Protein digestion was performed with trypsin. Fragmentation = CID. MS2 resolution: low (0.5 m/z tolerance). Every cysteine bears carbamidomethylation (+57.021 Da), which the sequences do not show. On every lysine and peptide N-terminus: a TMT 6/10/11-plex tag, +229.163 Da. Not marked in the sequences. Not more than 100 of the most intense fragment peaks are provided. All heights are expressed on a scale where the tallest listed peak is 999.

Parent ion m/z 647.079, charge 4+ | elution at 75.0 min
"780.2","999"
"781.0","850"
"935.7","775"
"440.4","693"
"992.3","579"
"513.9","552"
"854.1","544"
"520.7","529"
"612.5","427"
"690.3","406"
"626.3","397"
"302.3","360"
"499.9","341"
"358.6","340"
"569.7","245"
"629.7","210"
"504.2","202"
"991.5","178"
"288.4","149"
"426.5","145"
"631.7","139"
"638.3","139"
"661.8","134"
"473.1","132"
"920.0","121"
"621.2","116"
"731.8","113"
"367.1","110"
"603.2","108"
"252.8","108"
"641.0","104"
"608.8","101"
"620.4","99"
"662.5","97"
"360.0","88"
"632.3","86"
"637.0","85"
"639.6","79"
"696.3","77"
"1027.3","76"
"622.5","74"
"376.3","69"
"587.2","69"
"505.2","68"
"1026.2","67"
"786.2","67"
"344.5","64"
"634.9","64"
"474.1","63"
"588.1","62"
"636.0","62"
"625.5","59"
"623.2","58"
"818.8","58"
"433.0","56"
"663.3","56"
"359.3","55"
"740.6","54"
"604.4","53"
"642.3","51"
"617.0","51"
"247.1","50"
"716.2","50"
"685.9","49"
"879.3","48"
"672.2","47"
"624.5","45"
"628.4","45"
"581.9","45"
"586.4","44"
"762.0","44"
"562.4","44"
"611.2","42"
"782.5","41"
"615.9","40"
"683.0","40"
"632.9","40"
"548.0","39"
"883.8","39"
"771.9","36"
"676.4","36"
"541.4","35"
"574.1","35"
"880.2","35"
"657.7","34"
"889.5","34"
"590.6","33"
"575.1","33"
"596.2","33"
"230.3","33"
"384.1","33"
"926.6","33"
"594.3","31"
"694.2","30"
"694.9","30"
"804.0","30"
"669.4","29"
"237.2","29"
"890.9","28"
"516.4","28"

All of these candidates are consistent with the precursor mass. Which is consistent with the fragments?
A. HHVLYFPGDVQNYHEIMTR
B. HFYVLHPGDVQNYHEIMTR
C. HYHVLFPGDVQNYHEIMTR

A, peptide HHVLYFPGDVQNYHEIMTR.

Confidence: high, 99%
Assigned peaks: y12++ (731.8); y13++ (780.2); y13+++ (520.7); y14++ (854.1); y14+++ (569.7); y15++ (935.7); y16++ (992.3); y16+++ (661.8); b1 (367.1); b2 (504.2); b2++ (252.8); b3 (603.2); b3++ (302.3); b4++ (358.6); b5++ (440.4); b6++ (513.9); y5-NH3 (632.3); y10-H2O++ (637.0); b2 13C (505.2); b3 13C (604.4)